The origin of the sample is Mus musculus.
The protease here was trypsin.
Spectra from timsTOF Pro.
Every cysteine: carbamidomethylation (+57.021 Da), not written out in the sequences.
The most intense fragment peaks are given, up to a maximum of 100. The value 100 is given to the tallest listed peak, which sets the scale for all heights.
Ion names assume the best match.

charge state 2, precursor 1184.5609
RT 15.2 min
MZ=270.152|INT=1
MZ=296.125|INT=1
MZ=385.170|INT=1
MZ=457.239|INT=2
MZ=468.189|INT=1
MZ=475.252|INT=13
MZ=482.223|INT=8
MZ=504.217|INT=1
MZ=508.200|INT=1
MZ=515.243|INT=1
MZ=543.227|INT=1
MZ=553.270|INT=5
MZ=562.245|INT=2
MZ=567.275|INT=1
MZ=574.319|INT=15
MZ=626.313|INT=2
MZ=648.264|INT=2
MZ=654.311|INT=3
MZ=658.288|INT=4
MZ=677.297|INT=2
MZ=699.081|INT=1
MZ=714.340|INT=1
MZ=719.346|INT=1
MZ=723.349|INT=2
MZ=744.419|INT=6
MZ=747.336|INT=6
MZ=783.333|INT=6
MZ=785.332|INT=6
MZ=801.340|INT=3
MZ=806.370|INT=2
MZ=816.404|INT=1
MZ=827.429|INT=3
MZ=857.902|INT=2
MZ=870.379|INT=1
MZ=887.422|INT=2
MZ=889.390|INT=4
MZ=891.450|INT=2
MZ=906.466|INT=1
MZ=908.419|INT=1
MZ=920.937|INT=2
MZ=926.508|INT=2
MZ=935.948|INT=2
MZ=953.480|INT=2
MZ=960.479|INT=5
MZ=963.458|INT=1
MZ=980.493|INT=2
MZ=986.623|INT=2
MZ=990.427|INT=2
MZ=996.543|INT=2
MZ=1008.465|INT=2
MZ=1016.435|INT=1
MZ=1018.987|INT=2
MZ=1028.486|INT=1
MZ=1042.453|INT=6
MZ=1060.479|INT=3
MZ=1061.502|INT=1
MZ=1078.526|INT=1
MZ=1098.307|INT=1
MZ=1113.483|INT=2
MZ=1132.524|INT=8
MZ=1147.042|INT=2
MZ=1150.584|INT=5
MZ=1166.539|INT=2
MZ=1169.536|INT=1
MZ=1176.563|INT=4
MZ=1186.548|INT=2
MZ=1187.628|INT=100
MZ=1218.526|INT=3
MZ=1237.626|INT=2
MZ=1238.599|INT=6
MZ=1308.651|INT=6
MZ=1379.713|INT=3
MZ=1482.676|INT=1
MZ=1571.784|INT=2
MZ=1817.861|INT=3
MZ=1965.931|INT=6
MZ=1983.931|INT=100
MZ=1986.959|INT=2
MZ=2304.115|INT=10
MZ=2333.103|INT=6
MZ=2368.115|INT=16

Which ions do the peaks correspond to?
475.252 y4
574.319 y5 +V
744.419 y7 +GL
891.450 y8 +M[Oxidation]
1150.584 y11 +GTT
1237.626 y12 +S
1308.651 y13 +A
857.902 y17^2+
908.419 y18^2+ +T
1983.931 y20 +PA
1078.526 y22^2+ +TA
385.170 b4
482.223 b5 +P
553.270 b6 +A
654.311 b7 +T
801.340 b8 +M[Oxidation]
1060.479 b11 +STA
1218.526 b13 +AS
457.239 y4-18
1965.931 y20-18
1018.987 y21-18^2+
296.125 b3-18
783.333 b8-18
870.379 b9-18
1042.453 b11-18
1113.483 b12-18
626.313 a7

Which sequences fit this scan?
[Gln->pyro-Glu]-QTTAPATM[Oxidation]STAASGTTM[Oxidation]GLVEQAK 99%

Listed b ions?
b4, b5, b6, b7, b8, b11 and b13.